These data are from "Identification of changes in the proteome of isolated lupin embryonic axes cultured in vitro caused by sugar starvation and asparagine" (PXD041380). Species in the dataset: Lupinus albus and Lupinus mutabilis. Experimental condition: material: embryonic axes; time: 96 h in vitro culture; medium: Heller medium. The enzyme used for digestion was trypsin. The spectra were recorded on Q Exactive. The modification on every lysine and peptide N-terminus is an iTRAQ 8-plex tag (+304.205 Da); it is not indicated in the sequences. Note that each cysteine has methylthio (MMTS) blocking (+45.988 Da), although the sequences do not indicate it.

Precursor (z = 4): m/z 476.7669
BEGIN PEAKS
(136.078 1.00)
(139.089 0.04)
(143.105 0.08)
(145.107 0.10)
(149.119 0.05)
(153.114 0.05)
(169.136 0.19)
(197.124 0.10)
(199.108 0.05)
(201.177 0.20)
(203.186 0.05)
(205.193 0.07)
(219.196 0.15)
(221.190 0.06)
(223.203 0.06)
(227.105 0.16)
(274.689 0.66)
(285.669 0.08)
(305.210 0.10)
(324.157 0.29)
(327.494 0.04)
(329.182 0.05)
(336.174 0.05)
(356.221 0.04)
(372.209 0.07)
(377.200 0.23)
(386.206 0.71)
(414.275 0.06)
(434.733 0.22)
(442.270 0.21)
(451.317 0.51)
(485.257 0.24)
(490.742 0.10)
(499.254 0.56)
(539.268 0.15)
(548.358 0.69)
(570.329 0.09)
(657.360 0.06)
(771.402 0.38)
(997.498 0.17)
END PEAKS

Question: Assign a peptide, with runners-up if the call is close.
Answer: HQSNPEPVYPK (prob. 99%)

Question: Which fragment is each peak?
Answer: 451.317 y1 | 274.689 y2^2 | 356.221 y3^2 | 442.270 b1 | 570.329 b2 | 285.669 b2^2 | 657.360 b3 | 329.182 b3^2 | 771.402 b4 | 386.206 b4^2 | 434.733 b5^2 | 997.498 b6 | 499.254 b6^2 | 377.200 b4-H2O^2 | 490.742 b6-NH3^2 | 539.268 b7-NH3^2 | 414.275 a1 | 324.157 internal PEP | 136.078 immonium Y | 305.210 intact tag

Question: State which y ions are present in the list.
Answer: y1, y2 and y3.

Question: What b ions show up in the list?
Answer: b1, b2, b3, b4, b5 and b6.